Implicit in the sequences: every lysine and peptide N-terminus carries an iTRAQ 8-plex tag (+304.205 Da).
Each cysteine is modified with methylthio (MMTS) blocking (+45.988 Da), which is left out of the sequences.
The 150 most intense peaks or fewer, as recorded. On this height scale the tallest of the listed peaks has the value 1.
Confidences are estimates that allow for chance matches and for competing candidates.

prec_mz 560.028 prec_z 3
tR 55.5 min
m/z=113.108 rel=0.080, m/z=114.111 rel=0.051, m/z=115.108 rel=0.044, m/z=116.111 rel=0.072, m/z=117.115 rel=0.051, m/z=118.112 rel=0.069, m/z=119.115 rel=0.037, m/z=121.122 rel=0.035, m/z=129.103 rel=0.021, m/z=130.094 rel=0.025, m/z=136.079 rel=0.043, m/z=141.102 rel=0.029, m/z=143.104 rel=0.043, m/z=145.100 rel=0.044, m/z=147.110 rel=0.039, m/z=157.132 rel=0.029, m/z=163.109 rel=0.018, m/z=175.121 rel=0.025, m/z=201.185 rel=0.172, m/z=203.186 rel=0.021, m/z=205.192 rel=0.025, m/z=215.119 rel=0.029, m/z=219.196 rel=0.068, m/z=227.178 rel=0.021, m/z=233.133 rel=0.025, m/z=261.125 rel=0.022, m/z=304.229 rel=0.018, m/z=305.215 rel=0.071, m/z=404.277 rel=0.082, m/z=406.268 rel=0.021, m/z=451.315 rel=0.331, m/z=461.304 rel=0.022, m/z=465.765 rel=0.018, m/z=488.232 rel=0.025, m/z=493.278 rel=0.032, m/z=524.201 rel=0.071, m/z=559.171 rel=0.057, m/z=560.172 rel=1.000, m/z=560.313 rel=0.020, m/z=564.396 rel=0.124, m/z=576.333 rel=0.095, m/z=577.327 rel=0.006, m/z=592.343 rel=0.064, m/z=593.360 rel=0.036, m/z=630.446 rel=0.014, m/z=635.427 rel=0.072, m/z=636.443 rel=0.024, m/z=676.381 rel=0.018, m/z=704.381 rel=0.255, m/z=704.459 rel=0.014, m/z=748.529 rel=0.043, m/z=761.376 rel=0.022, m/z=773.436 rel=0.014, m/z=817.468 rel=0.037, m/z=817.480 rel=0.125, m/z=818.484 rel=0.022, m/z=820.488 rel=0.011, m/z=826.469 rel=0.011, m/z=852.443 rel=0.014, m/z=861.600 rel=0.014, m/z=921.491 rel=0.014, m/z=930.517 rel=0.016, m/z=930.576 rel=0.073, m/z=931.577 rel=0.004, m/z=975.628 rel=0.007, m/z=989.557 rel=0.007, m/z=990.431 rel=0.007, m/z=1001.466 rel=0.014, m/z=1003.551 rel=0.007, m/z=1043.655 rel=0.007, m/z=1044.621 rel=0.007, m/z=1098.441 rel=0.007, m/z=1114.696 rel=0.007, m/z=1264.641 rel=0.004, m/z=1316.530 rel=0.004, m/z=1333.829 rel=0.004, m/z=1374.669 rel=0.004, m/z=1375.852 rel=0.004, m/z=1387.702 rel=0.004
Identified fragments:
- 451.315: y1 +K
- 564.396: y2 +I
- 635.427: y3 +A
- 748.529: y4 +L
- 861.600: y5 +L
- 404.277: b1 +V
- 461.304: b2 +G
- 576.333: b3 +D
- 704.381: b4 +Q
- 817.468: b5 +I
- 1043.655: b7 +LL
- 1114.696: b8 +A
- 113.108: reporter
- 114.111: reporter
- 115.108: reporter
- 116.111: reporter
- 117.115: reporter
- 118.112: reporter
- 119.115: reporter
- 121.122: reporter
Best hit: VGDQILLAIK
ID confidence: high
PTMs: only the fixed ones
Elemental formula: C63[13C]14H136N18[15N]2O20
Share of listed intensity explained: 37%
Bond coverage: 9 of 9
Protein's organism: Homo sapiens

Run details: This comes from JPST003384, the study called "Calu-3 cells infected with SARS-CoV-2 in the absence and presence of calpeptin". Sample: Homo sapiens. Sample conditions: strain: Calu-3; material: cells. The digesting enzyme was trypsin. The mass spectrometer used for acquisition was TripleTOF 5600.